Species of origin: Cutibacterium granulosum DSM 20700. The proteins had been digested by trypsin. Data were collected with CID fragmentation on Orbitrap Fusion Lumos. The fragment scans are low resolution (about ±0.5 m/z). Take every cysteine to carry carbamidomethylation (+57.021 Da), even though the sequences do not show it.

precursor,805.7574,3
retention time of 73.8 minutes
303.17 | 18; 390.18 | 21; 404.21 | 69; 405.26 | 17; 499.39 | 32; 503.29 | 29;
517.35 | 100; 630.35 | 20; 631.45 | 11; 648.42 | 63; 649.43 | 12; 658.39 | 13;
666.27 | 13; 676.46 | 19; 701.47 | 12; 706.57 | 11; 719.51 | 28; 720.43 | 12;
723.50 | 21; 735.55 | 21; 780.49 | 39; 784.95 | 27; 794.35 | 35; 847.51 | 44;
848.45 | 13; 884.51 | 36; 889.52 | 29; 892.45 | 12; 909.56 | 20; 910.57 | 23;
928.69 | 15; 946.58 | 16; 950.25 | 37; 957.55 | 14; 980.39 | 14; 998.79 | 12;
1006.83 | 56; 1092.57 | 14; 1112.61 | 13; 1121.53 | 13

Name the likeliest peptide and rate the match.
1. STQSDKLEPVVDGLVQAMLTQR (98%)

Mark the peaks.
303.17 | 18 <y(2)>; 390.18 | 21 <n/a>; 404.21 | 69 <b(4) or y(3)>; 405.26 | 17 <n/a>; 499.39 | 32 <y(4)-H2O>; 503.29 | 29 <n/a>;
517.35 | 100 <y(4)>; 630.35 | 20 <b(6)-NH3 or y(5)-H2O>; 631.45 | 11 <n/a>; 648.42 | 63 <y(5)>; 649.43 | 12 <y(5) iso1>; 658.39 | 13 <n/a>;
666.27 | 13 <y(12)²⁺>; 676.46 | 19 <n/a>; 701.47 | 12 <y(6)-H2O>; 706.57 | 11 <y(13)-H2O²⁺>; 719.51 | 28 <y(6)>; 720.43 | 12 <y(6) iso1>;
723.50 | 21 <n/a>; 735.55 | 21 <b(14)²⁺>; 780.49 | 39 <n/a>; 784.95 | 27 <b(15)²⁺>; 794.35 | 35 <n/a>; 847.51 | 44 <y(7)>;
848.45 | 13 <y(7) iso1>; 884.51 | 36 <b(17)²⁺>; 889.52 | 29 <b(8)>; 892.45 | 12 <n/a>; 909.56 | 20 <n/a>; 910.57 | 23 <n/a>;
928.69 | 15 <n/a>; 946.58 | 16 <y(8)>; 950.25 | 37 <b(18)²⁺>; 957.55 | 14 <n/a>; 980.39 | 14 <n/a>; 998.79 | 12 <n/a>;
1006.83 | 56 <y(18)²⁺ or b(19)²⁺>; 1092.57 | 14 <n/a>; 1112.61 | 13 <n/a>; 1121.53 | 13 <b(21)²⁺>

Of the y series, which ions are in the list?
y2, y4, y5, y6, y7, y8 and y12.

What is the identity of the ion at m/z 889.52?
The peak at m/z 889.52 is assigned to b(8), which represents the first 8 residues (STQSDKLE), charge 1+.

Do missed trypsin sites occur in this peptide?
The peptide has 1, after K6.

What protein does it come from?
Cysteine--tRNA ligase (cysS, U1GFK1), residues 427 to 448.